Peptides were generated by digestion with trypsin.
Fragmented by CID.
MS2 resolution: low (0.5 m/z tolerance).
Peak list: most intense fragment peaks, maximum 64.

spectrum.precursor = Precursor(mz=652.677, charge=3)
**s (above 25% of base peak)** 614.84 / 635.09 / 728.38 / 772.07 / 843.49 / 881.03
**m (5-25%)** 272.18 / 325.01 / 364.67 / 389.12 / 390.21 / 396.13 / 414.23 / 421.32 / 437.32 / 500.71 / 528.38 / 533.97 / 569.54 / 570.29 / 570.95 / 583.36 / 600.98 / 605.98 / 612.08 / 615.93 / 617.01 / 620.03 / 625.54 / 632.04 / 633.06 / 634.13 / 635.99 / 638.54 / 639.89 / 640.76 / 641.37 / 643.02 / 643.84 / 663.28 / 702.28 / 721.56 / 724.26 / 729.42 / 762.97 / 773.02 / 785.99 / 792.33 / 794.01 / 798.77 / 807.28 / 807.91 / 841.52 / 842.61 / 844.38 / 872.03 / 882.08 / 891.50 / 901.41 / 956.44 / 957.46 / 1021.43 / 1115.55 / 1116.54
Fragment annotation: 728.38: y6, 364.67: y6++, 841.52: y7 +L, 421.32: y7++, 956.44: y8 +D, 528.38: y9++ +V, 638.54: y11++ +GY, 772.07: y14++ +PGL, 807.28: y15++ +A, 272.18: b3 +EAA, 414.23: b5 +AA, 901.41: b10, 500.71: b11++ +V, 1115.55: b12 +D, 614.84: b13++ +L, 891.50: b18++, 600.98: y10-H2O++, 396.13: b5-H2O, 605.98: b13-H2O++, 663.28: b14++ or b8-H2O, 729.42: y6 M+1, 957.46: y8 M+1, 1116.54: b12 M+1
Possible sequences: {"EAAAAPGLGYVDLPNTQIR": "90%"}
Theoretical neutral mass: 1955.0112 Da
Cleavages seen: 9 of 18
Measured neutral mass: 1955.009 Da